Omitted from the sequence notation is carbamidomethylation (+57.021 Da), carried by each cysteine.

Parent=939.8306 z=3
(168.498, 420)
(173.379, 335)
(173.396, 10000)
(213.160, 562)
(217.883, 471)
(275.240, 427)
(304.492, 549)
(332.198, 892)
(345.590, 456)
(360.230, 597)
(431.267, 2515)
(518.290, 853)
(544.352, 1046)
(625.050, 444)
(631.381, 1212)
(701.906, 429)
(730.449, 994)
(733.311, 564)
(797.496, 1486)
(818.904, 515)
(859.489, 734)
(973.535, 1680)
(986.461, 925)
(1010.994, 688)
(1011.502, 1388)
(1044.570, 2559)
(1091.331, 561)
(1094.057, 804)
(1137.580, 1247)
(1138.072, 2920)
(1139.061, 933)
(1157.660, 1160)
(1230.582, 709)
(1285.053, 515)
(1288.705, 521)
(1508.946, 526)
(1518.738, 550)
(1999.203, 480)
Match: VIFALPGVPYELDDMLANEVLTELR - 99%
Theoretical neutral mass: 2816.4670 Da | Share of listed intensity explained: 55% | Backbone bonds with an ion: 14 of 24 | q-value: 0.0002 | Measured neutral mass: 2816.470 Da
Identified fragments:
(168.498, 420) unknown
(173.379, 335) unknown
(173.396, 10000) unknown
(213.160, 562) b2
(217.883, 471) unknown
(275.240, 427) unknown
(304.492, 549) unknown
(332.198, 892) int(IFA)
(345.590, 456) unknown
(360.230, 597) b3
(431.267, 2515) b4
(518.290, 853) y4
(544.352, 1046) b5
(625.050, 444) unknown
(631.381, 1212) y5
(701.906, 429) unknown
(730.449, 994) y6
(733.311, 564) int(PYELDD)
(797.496, 1486) b8
(818.904, 515) unknown
(859.489, 734) y7
(973.535, 1680) y8
(986.461, 925) unknown
(1010.994, 688) y17(2+)
(1011.502, 1388) y17(2+) 13C
(1044.570, 2559) y9
(1091.331, 561) unknown
(1094.057, 804) unknown
(1137.580, 1247) y20(2+)
(1138.072, 2920) y20(2+) 13C
(1139.061, 933) unknown
(1157.660, 1160) y10
(1230.582, 709) unknown
(1285.053, 515) unknown
(1288.705, 521) y11
(1508.946, 526) unknown
(1518.738, 550) y13
(1999.203, 480) unknown

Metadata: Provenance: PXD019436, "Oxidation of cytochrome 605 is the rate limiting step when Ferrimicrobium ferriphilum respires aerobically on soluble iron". Material from Ferrimicrobium acidiphilum DSM 19497 was analysed. Experimental condition: run type: fraction series; strain: DSM 19497; material: cells; fraction: basic reverse phase fraction 03. The peptides result from digestion with trypsin. Instrument = Orbitrap Fusion; fragmentation = HCD.